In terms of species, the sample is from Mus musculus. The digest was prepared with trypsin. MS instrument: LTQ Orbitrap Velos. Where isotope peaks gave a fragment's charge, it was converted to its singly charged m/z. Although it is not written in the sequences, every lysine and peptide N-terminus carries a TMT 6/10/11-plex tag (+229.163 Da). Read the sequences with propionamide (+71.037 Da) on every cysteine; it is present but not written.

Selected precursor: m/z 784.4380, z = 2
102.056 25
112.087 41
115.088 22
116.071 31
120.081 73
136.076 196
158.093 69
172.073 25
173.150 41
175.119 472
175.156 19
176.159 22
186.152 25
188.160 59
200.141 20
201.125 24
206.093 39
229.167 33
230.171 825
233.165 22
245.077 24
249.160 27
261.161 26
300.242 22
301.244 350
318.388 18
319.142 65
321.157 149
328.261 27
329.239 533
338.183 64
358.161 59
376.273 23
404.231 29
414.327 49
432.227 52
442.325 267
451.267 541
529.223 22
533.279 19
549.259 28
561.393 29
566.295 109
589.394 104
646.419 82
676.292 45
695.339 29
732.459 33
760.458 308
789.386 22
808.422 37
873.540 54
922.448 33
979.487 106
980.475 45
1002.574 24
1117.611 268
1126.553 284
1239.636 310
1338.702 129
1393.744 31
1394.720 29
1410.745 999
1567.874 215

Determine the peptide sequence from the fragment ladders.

Neutral mass 1566.861 Da (precursor m/z 784.4380, 2+).

y series, read from the C-terminus, beginning at water plus a proton (19.018):
y1 175.119: +156.101 = R
y2 338.183: +163.064 = Y
y3 451.267: +113.084 = L/I
y4 566.295: +115.028 = D
y5 695.339: +129.044 = E
y6 808.422: +113.083 = L/I
y8 979.487: +171.065 = a mass that would fit G + N
y9 1126.553: +147.066 = F
y10 1239.636: +113.083 = L/I
Mass difference, last y ion to MH+: 328.23 = V with the terminal +229.16

b ions, from the N-terminus, starting at a proton (1.007):
b1 329.239: +328.232 = V with the terminal +229.16
b2 442.325: +113.086 = L/I
b3 589.394: +147.069 = F
b4 646.419: +57.025 = G
b5 760.458: +114.039 = N
b6 873.540: +113.082 = L/I
b7 1002.574: +129.034 = E
b8 1117.611: +115.037 = D
b10 1393.744: +276.133 = a mass that would fit L/I + Y
From the last b ion to the whole peptide (MH+, less water): 156.11 = R

Assigned peptide VIFGNIEDIYR, theoretical mass 1566.861 Da. These steps cannot tell L from I.

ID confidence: near certain
Annotated peaks:
175.119 y1
338.183 y2
451.267 y3
566.295 y4
695.339 y5
808.422 y6
979.487 y8
1126.553 y9
1239.636 y10
329.239 b1
442.325 b2
589.394 b3
646.419 b4
760.458 b5
873.540 b6
1002.574 b7
1117.611 b8
1393.744 b10
158.093 y1-17
321.157 y2-17
301.244 a1
414.327 a2
561.393 a3
732.459 a5
1567.874 parent
172.073 GN internal
233.165 IF-28 internal
245.077 ED internal
261.161 IF internal
319.142 FGN internal
358.161 IED internal
432.227 IFGN internal
102.056 immonium E
112.087 immonium R-17
120.081 immonium F
136.076 immonium Y
230.171 tag ion